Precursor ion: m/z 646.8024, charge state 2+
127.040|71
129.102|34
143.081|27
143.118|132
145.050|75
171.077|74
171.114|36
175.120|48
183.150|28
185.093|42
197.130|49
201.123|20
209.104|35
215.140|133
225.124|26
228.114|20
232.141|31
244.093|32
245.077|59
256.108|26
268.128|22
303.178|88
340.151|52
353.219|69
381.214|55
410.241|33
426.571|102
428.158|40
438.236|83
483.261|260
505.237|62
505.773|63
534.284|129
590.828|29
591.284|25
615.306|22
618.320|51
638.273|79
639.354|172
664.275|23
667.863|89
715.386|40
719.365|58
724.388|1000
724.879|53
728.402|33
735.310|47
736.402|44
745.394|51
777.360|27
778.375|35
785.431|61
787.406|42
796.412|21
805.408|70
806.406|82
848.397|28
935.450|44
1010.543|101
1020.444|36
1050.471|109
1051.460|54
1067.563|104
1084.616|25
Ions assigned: [(175.120, "y1 +R"), (303.178, "y2 +Q"), (505.237, "y4 +SD"), (618.320, "y5 +L"), (719.365, "y6 +T"), (806.406, "y7 +S"), (935.450, "y8 +E"), (1050.471, "y9 +D"), (225.124, "b2-H2O"), (340.151, "b3-H2O"), (215.140, "a2")]
What it could be:
- EIDESTLSDQR: 99%
Modifications: none | Calculated mass: 1291.5892 Da | Precursor mass error: +0.8 ppm | Intensity explained: 16% | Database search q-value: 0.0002 | Protein match: Uncharacterized protein isoform X1 (zgc:101699, A0AC58JIQ7) | Position in protein: 160-170 | Species: Danio rerio | Order not shown by the fragments: E1-I2, S8-D9

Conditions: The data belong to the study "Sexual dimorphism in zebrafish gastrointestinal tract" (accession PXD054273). The material is from Danio rerio. Recorded for this sample: material: gastrointestinal tract. Proteolysis was carried out with trypsin. Instrument used: Q Exactive HF. Fragmentation used: HCD.